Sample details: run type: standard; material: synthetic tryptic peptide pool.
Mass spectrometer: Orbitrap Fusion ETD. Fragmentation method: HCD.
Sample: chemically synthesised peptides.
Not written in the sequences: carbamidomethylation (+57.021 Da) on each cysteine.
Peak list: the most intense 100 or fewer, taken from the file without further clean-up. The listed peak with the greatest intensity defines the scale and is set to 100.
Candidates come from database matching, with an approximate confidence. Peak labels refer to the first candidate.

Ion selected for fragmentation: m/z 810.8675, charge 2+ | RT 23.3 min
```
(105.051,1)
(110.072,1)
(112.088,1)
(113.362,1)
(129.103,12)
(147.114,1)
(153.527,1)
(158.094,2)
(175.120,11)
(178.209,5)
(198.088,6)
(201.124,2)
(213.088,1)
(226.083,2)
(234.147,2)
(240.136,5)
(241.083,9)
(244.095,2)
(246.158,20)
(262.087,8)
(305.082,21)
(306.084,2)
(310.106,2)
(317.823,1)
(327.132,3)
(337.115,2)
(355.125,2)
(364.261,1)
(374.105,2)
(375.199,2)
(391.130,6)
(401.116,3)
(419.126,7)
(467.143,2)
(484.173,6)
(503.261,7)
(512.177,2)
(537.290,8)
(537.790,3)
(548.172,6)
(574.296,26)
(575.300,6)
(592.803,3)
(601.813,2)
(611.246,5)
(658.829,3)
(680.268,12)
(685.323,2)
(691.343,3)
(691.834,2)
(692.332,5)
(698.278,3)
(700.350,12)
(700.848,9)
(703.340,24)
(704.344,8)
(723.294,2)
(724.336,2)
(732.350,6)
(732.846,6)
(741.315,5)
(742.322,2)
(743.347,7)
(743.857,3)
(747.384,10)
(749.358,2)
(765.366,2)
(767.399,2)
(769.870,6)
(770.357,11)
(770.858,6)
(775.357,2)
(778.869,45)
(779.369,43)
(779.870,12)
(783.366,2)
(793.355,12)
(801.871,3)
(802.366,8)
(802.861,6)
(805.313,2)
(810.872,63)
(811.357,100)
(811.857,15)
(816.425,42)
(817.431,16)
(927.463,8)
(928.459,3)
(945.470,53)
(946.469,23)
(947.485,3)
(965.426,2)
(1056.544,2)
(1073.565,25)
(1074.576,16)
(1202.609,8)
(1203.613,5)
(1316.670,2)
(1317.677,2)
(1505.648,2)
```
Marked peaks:
mz,ion
175.120,y1
246.158,y2
375.199,y3
503.261,y4
574.296,y5
703.340,y6
816.425,y7
945.470,y8
1073.565,y9
537.290,y9++
1202.609,y10
601.813,y10++
658.829,y11++
732.350,y12++
305.082,b2
419.126,b3
548.172,b4
805.313,b6
158.094,y1-NH3
685.323,y6-H2O
927.463,y8-H2O
1056.544,y9-NH3
592.803,y10-H2O++
700.350,y12-CH4SO++
241.083,b2-CH4SO
355.125,b3-CH4SO
401.116,b3-H2O
484.173,b4-CH4SO
741.315,b6-CH4SO
391.130,a3
778.869,p-CH4SO++
801.871,p-H2O++
810.872,p++
226.083,internal NE-H2O
244.095,internal NE
262.087,internal M[Oxidation]N
112.088,R-NH3 immonium
306.084,b2 isotope
537.790,y9++ isotope
575.300,y5 isotope
700.848,y12-CH4SO++ isotope
704.344,y6 isotope
732.846,y12++ isotope
742.322,b6-CH4SO isotope
779.369,p-CH4SO++ isotope
779.870,p-CH4SO++ 2nd isotope
817.431,y7 isotope
928.459,y8-H2O isotope
946.469,y8 isotope
947.485,y8 2nd isotope
1074.576,y9 isotope
1203.613,y10 isotope
Proposed peptides:
- [Acetyl]-DM[Oxidation]NEKELEAQEAR (90%)
Mods: acetylation on the N-terminus and oxidation on M2 | Precursor mass error: +6.6 ppm | Intensity explained: 68% | Bonds covered: 12 of 12 | Measured neutral mass: 1619.720 Da